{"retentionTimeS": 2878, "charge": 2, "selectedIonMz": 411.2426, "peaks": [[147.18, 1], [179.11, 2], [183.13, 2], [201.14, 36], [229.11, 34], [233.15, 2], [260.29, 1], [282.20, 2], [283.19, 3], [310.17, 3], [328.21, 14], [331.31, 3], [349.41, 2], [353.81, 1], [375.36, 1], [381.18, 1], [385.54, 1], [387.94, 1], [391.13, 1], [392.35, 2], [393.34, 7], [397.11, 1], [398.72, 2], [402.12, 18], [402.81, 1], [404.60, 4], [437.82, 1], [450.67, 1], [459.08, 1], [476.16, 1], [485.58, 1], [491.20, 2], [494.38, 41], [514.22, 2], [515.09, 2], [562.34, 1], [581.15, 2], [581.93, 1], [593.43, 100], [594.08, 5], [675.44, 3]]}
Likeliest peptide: DLVYALK (firm, 99%)
Formula: C39H64N8O11 | Matched intensity: 81% | Source protein: Flagellar motor switch protein FliG (fliG, Q18CZ0) | Residues whose order the peaks leave open: D1-L2, A5-L6
Fragment annotation: 201.14 (a2) | 229.11 (b2) | 310.17 (b3-H2O) | 328.21 (b3) | 331.31 (y3) | 402.12 (precursor-H2O++) | 494.38 (y4) | 593.43 (y5) | 675.44 (b6)

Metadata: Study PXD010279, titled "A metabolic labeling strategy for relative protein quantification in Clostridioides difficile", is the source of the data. Species: Clostridioides difficile 630. Experimental condition: strain: 630Δerm; material: cells; extract: cytosolic protein fraction; medium: brain heart infusion (BHI) complex medium; time: late exponential phase; internal standard: 15N-labelled cells grown on 15N-CDCM. Enzyme used for proteolysis: trypsin. MS/MS on LTQ Orbitrap Velos, fragmentation by CID. Low-resolution MS/MS; allow 0.5 m/z on fragment masses.